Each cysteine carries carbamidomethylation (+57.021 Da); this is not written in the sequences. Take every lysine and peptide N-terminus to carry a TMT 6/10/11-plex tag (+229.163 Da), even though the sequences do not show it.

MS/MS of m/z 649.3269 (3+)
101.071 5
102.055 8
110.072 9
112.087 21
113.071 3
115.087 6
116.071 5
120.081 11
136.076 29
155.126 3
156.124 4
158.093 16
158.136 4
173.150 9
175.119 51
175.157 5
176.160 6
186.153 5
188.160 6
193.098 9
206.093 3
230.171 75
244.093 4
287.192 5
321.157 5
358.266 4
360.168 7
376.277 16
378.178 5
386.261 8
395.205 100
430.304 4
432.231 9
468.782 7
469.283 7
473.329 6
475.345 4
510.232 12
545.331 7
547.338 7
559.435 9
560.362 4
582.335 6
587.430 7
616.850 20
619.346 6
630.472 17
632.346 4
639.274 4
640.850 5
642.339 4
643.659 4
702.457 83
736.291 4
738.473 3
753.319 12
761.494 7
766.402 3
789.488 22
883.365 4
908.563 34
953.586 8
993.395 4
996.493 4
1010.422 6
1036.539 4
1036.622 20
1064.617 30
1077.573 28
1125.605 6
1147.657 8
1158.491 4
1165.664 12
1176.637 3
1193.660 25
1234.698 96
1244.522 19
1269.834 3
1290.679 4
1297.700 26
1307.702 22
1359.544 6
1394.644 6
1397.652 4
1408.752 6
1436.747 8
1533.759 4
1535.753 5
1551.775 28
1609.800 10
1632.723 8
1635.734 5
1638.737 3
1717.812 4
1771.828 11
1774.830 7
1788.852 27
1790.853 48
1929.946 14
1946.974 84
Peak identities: 101.071 imm Q | 102.055 imm E | 112.087 imm R-NH3 | 120.081 imm F | 136.076 imm Y | 158.093 y1-NH3 | 175.119 y1 | 230.171 intact tag | 244.093 internal-EN | 321.157 y2-NH3 | 378.178 y3-NH3 | 395.205 y3 | 468.782 b4++ | 469.283 b4++ 13C | 510.232 y4 | 559.435 a1 | 587.430 b1 | 639.274 y5 | 643.659 precursor-NH3+++ | 702.457 b2 | 736.291 y6-NH3 | 753.319 y6 | 761.494 a3 | 789.488 b3 | 993.395 y8-NH3 | 1010.422 y8 | 1036.622 a5 | 1064.617 b5 | 1165.664 a6 | 1176.637 b6-NH3 | 1193.660 b6 | 1244.522 y10 | 1290.679 b7-NH3 | 1307.702 b7 | 1359.544 y11 | 1408.752 a8 | 1436.747 b8 | 1533.759 b9-H2O | 1551.775 b9
Proposed sequence: KDSFQENEDGYR - 0.99
Modified residues: only the fixed ones
Formula: C78[13C]8H130N20[15N]2O29
Theoretical neutral mass: 1944.9583 Da
Bonds covered: 10 of 11
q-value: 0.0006
Measured neutral mass: 1944.959 Da
Stretches of unproven order: G10-Y11

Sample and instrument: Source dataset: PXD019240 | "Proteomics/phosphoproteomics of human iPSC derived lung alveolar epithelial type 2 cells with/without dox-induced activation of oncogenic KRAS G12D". Sample origin: Homo sapiens. Sample details: strain: iPSC line with NKX2-1 GFP and SFTPC tdTomato reporters; material: iPSC-derived alveolar epithelial type 2 cells; genotype: doxycycline-inducible KRAS G12D in AAVS1; extract: whole proteome; tmt mix: doxycycline vs vehicle. The peptides result from digestion with trypsin. The mass spectrometer was Q Exactive HF-X. Multiply charged fragments may be listed at their singly charged m/z, since the data were charge-deconvoluted.